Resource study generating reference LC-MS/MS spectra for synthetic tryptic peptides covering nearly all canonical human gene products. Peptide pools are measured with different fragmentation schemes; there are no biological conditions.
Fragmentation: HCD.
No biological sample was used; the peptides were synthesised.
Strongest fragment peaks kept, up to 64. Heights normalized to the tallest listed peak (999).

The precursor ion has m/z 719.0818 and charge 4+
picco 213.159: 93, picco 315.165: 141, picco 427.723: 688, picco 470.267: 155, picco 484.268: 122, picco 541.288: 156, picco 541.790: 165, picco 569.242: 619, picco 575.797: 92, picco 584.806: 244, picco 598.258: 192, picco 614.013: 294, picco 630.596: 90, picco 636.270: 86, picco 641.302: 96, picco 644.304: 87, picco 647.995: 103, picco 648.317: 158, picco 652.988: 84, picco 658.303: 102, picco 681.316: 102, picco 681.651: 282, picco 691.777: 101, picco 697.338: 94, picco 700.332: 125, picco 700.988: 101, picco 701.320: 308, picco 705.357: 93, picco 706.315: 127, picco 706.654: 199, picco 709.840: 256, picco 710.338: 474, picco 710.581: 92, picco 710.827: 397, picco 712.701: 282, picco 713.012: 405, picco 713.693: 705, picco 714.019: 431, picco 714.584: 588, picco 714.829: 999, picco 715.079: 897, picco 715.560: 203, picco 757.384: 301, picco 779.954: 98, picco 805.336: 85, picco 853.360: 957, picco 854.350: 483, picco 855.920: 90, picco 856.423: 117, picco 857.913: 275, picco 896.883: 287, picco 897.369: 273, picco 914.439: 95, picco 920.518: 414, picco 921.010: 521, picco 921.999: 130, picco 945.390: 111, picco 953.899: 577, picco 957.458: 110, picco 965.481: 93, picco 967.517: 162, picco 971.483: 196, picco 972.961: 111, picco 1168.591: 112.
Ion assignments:
m/z 853.36: y14++
m/z 569.24: y14+++
m/z 896.88: y15++
m/z 598.26: y15+++
m/z 953.90: y16++
m/z 636.27: y16+++
m/z 706.32: y18+++
m/z 757.38: b6+
m/z 427.72: b7++
m/z 967.52: b8+
m/z 484.27: b8++
m/z 541.29: b9++
m/z 1168.59: b10+
m/z 584.81: b10++
m/z 945.39: y16-NH3++
m/z 575.80: b10-H2O++
m/z 714.58: precursor-H2O++++
m/z 714.83: precursor-NH3++++
m/z 315.17: int. INS
m/z 541.79: b9++ iso1
m/z 706.65: y18+++ iso1
m/z 715.08: precursor-NH3++++ iso1
Leading candidate: IIHYTEPINSPNLSDNTC[Carbamidomethyl]HFEDEK
Certainty: 60%
Competing matches: n/a